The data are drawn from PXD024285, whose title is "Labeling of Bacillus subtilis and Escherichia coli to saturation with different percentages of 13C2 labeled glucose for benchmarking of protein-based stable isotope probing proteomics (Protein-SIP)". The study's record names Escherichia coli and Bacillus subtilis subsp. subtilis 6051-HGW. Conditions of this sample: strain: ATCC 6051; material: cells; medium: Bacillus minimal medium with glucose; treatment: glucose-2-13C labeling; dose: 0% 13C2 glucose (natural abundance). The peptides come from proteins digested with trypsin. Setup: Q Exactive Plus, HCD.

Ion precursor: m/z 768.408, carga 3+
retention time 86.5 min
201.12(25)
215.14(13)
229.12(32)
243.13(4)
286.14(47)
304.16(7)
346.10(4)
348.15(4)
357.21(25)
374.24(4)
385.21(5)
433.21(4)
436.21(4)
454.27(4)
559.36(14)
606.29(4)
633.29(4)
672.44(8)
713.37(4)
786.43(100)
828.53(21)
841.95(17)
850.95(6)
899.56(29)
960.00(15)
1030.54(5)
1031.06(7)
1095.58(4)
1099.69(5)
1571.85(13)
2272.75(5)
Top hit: VEGVFAEPGSC(+57.02)ASIAGVLK(+57.02)QVK
Confidence in the match: 90%
Modifications: carbamidomethylation on C11 and carbamidomethylation on K19
Formula: C101H167N27O32S
Calculated mass: 2302.1991 Da
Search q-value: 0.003
From protein: Threonine synthase (thrC, P04990)
Position in protein: 278-299
Taxon: Bacillus subtilis
Residues whose order the peaks leave open: V1-E2, F5-A6, P8-A12, S13-I14, G16-V17, Q20-K22
Fragment assignments:
mz,ion
201.12,a2
229.12,b2
286.14,b3
304.16,int GVF
348.15,int FAE
357.21,y3-17
374.24,y3
385.21,b4
433.21,int EGVF
559.36,y4
672.44,y5
786.43,y15^2
828.53,y7
841.95,y16-18^2
850.95,y16^2
899.56,y8
960.00,y18^2
1099.69,y10
1571.85,y15